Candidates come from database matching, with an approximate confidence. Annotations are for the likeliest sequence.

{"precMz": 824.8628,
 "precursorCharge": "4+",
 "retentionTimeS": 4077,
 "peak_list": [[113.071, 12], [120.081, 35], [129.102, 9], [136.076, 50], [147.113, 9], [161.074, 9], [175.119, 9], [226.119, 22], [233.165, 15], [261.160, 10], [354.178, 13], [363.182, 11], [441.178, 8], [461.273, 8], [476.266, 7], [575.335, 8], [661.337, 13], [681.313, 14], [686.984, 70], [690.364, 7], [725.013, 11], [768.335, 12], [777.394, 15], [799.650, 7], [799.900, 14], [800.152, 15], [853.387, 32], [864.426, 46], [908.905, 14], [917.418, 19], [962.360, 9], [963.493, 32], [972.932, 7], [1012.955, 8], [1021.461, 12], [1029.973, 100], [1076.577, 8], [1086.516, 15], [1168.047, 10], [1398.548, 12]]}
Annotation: 147.113 (y1), 461.273 (y4), 768.335 (y14 2+), 853.387 (y16 2+), 917.418 (y17 2+), 1029.973 (y19 2+), 686.984 (y19 3+), 1086.516 (y20 2+), 1168.047 (y21 2+), 962.360 (b8), 129.102 (y1-H2O), 908.905 (y17-NH3 2+), 972.932 (y18-NH3 2+), 1021.461 (y19-NH3 2+), 161.074 (a2), 226.119 (internal-PQ), 354.178 (internal-PQQ), 441.178 (internal-NYY), 120.081 (imm. F), 136.076 (imm. Y)
Leading candidate: GMFSMMNYYLPQQGIASMHC(+57.02)SANTDKEGK (prob. 90%)
PTMs: carbamidomethylation on C20; Theoretical neutral mass: 3295.4229 Da; Backbone bonds with an ion: 8 of 28; Order taken from the database: G1-Y8, P11-Q12, G14-I15, A16-D25, K26-G28
Apparently also in the isolation window: AAANESFGYNEDEIVSSDIVGMR, 3+, precursor 825.38. Ions: 175.119 (y1), 363.182 (y3), 575.335 (y5), 690.364 (y6), 777.394 (y7), 864.426 (y8), 963.493 (y9), 1076.577 (y10), 1398.548 (b13)

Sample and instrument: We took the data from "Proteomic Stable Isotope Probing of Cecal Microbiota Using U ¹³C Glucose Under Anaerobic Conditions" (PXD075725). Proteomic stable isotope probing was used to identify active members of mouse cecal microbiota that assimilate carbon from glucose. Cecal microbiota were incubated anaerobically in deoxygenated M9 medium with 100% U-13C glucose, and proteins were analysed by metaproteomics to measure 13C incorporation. enzyme=trypsin. The fragmentation method was HCD, and the measurements were made on Orbitrap Fusion Lumos.